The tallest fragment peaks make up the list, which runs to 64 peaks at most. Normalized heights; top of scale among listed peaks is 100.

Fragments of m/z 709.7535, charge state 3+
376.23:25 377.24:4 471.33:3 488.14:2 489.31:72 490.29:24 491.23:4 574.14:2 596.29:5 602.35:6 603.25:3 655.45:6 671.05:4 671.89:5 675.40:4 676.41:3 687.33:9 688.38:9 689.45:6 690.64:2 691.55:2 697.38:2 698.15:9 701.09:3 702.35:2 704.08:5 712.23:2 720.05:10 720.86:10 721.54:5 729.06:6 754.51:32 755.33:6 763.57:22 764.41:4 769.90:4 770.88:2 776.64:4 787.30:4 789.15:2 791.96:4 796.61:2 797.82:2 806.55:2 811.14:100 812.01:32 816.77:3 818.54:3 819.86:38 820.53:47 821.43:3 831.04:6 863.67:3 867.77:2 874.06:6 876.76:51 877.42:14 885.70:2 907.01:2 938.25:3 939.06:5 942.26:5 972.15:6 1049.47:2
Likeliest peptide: [+229.1629]-VGLSTPPPPAYESIIK[+229.1629]
How sure: 90%
PTMs: a TMT 6/10/11-plex tag on the N-terminus and a TMT 6/10/11-plex tag on K16; Monoisotopic mass: 2126.2393 Da; Intensity explained: 60%; Backbone bonds with an ion: 6 of 15; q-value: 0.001; Neutral mass: 2126.239 Da; Stretches of unproven order: V1-T5, P6-Y11
Peak assignments: b14-H2O++ (811.14) | y2 (489.31) | b15++ (876.76) | b14++ (819.86) | b13-H2O++ (754.51) | y1 (376.23) | y2 13C (490.29) | b13++ (763.57) | y11++ (720.86) | b12++ (720.05) | b5 (687.33) | y3 (602.35) | y1 13C (377.24) | y5 (818.54) | y3 13C (603.25)

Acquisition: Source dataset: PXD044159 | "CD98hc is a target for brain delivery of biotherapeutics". The material is from Homo sapiens. Digestion was done with trypsin. Spectra from Orbitrap Fusion, fragmentation method CID. Fragment m/z values are accurate only to about 0.5.